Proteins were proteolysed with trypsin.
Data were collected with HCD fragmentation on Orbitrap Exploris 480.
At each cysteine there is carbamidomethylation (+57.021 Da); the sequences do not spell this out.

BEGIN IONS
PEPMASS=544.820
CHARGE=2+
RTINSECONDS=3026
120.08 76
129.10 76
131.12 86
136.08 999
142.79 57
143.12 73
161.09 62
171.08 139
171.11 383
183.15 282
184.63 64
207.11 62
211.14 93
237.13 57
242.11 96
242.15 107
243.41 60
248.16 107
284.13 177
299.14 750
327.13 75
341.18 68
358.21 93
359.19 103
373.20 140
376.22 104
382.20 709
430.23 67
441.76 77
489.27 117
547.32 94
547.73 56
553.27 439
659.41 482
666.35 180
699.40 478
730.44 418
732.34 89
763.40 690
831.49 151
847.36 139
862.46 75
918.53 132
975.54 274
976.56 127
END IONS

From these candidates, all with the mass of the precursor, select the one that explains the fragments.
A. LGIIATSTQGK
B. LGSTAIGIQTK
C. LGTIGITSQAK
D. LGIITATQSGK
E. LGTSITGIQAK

Result: B, LGSTAIGIQTK. Matched b and y ions stand at 3 for A, 10 for B, 3 for C, 3 for D and 5 for E.

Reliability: confident, 99%
Peaks accounted for:
129.10,y1-H2O
143.12,a2
171.11,b2
242.15,int AIG
248.16,y2
341.18,b4-H2O
358.21,y3-H2O
359.19,b4
376.22,y3
430.23,b5
659.41,y6
730.44,y7
831.49,y8
918.53,y9
975.54,y10